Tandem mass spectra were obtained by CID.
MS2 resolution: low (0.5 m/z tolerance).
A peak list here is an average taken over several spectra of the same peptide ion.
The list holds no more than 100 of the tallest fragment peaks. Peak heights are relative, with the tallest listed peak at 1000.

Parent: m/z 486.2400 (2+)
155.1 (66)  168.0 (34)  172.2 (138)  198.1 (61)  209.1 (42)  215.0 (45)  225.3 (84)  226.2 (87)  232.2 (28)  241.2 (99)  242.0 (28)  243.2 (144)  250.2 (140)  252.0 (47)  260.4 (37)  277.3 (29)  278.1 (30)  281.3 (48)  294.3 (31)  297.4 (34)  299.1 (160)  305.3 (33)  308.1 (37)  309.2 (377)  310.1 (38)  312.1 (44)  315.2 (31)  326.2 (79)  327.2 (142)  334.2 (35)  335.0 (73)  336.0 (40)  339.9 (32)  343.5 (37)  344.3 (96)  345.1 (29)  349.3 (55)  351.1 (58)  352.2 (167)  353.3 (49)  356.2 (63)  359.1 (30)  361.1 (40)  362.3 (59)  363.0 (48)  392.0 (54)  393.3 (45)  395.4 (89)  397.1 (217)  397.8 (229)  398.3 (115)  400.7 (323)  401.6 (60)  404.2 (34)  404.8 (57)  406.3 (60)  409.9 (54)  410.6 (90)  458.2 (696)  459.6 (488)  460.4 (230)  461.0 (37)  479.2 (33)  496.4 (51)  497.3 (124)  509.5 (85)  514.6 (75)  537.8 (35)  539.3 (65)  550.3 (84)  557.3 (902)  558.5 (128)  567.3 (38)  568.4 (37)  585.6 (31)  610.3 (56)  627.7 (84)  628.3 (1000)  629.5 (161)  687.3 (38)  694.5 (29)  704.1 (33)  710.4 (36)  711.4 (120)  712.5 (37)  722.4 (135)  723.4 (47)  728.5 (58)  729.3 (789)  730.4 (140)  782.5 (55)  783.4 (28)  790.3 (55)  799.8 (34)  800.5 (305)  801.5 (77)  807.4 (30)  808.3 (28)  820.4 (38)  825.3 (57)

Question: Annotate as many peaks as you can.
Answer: 250.2 (y2 +CK) | 458.2 (y4 +AH) | 557.3 (y5 +V) | 628.3 (y6 +A) | 729.3 (y7 +T) | 800.5 (y8 +A) | 400.7 (y8²⁺) | 172.2 (b2 +GN) | 243.2 (b3 +A) | 344.3 (b4 +T) | 722.4 (b8) | 711.4 (y7-H2O) | 155.1 (b2-NH3) | 225.3 (b3-H2O) | 226.2 (b3-NH3) | 326.2 (b4-H2O) | 327.2 (b4-NH3) | 397.1 (b5-H2O) | 497.3 (b6-NH3) | 567.3 (b7-H2O) | 807.4 (b9-H2O) | 712.5 (y7-H2O iso1) | 723.4 (b8 iso1) | 730.4 (y7 iso1) | 801.5 (y8 iso1)

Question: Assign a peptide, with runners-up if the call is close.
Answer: GNATAVAHCK 99%

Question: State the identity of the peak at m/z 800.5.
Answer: m/z 800.5 is labelled y8, which refers to the last 8 residues (ATAVAHCK), charge 1+.

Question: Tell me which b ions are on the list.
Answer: b2, b3, b4 and b8.

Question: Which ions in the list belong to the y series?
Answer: y2, y4, y5, y6, y7 and y8.

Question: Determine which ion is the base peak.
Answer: Peak m/z 628.3 -> y6: the last 6 residues (AVAHCK), charge 1+.